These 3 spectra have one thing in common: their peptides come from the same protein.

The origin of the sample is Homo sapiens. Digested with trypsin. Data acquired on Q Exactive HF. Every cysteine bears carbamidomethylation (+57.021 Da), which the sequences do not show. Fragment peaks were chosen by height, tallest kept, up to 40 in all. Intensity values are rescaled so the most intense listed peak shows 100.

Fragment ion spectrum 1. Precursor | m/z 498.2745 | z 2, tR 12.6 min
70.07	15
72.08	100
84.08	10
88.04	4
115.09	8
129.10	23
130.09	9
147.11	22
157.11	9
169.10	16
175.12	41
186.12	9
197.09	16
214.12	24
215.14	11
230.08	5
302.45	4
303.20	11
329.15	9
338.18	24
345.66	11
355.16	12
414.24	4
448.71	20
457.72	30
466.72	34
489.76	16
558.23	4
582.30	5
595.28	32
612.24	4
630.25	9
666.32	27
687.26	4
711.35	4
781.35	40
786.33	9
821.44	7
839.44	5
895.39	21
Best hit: RKEFPYR
Estimated confidence: 99%
Close rivals: none
Peaks accounted for:
175.12 y1 +R
338.18 y2 +Y
582.30 y4 +FP
711.35 y5 +E
839.44 y6 +K
414.24 b3 +RKE
821.44 b6 +FPY
157.11 y1-H2O
489.76 prec-NH3²⁺
70.07 Imm-P
84.08 Imm-K-NH3
Probable co-eluting peptide: VNDAQEYR (2+), giving b2 214.12, b3 329.15, y4 595.28, y5 666.32, y6 781.35, y7 895.39

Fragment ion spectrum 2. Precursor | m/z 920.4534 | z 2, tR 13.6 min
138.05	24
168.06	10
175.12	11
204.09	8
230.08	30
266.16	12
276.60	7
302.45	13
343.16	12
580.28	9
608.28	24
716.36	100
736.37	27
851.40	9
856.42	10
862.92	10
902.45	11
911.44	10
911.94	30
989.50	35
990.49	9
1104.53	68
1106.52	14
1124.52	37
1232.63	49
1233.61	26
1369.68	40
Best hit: DNLQHKDSSVPNTGTAR
Estimated confidence: 99%
Close rivals: none
Peaks accounted for:
175.12 y1 +R
716.36 y7
902.45 y9 +SV
989.50 y10 +S
1104.53 y11 +D
1232.63 y12 +K
1369.68 y13 +H
862.92 y16²⁺ +NLQ
230.08 b2 +DN
343.16 b3 +L
608.28 b5 +QH
736.37 b6 +K
851.40 b7 +D
1124.52 b10 +SSV
1106.52 b10-H2O
580.28 a5
911.44 prec-H2O²⁺
911.94 prec-NH3²⁺
266.16 int. HK

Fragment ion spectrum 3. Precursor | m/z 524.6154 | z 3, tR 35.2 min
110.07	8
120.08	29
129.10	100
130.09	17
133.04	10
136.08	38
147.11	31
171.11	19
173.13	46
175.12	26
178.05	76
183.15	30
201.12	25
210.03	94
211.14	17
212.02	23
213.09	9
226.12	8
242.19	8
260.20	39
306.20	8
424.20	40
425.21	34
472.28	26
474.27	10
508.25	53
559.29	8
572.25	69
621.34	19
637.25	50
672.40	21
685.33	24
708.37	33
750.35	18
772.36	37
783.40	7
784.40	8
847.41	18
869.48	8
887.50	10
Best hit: KLKEGMLSIM[+15.9949]SYR
Estimated confidence: 99%
Close rivals: none
Peaks accounted for:
175.12 y1 +R
425.21 y3 +SY
572.25 y4 +M[+15.9949]
685.33 y5 +I
772.36 y6 +S
242.19 b2 +KL
887.50 b8
508.25 y4-CH4SO
621.34 y5-CH4SO
708.37 y6-CH4SO
869.48 b8-H2O
136.08 Imm-Y

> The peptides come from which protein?
Complement C5 (C5, P01031).